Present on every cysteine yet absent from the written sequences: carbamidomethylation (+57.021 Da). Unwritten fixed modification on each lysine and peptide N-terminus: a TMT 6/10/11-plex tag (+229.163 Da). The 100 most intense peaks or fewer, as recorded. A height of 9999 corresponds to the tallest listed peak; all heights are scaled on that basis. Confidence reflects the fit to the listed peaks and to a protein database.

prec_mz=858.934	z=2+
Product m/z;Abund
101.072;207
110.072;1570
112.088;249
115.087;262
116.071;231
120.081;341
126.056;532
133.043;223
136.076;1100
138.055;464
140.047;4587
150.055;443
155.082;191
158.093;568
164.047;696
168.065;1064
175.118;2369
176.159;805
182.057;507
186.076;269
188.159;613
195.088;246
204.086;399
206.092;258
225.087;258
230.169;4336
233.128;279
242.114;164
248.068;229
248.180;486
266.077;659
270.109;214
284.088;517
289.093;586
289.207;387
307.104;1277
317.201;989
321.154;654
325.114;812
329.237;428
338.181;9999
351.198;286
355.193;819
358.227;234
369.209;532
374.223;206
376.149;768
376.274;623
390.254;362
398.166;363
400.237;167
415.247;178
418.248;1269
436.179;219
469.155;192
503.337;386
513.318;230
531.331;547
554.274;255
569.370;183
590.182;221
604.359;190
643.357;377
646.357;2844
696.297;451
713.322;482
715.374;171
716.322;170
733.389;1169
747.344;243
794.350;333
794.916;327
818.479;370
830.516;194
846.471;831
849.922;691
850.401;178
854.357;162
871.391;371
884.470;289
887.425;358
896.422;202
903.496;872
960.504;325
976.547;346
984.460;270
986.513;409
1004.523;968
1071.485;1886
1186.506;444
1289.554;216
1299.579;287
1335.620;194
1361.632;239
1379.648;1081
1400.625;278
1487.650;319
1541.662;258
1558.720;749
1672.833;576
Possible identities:
1) STIDSLGTPYDYR [confident, 99%]
PTMs: only the fixed ones | Theoretical neutral mass: 1715.8569 Da | Intensity explained: 49% | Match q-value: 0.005 | Organism: Nematostella vectensis | Neutral mass: 1715.853 Da
Fragment annotation: y1 +R 175.118, y2 +Y 338.181, y5 +PYD 713.322, y7 +GT 871.391, b1 +S 317.201, b2 +T 418.248, b3 +I 531.331, b4 +D 646.357, b5 +S 733.389, b6 +L 846.471, b7 +G 903.496, y1-NH3 158.093, y2-NH3 321.154, y3-NH3 436.179, y5-NH3 696.297, y7-NH3 854.357, b2-H2O 400.237, b3-H2O 513.318, b5-H2O 715.374, a1 289.207, a2 390.254, a3 503.337, a6 818.479, parent-H2O++ 849.922, LGTP internal 369.209, PYD internal 376.149, imm R-NH3 112.088, imm Y 136.076, tag ion 230.169

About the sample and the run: organism=Nematostella vectensis. Experimental condition: material: decellularized mesoglea (extracellular matrix). The enzyme used for digestion was trypsin. MS used: Q Exactive.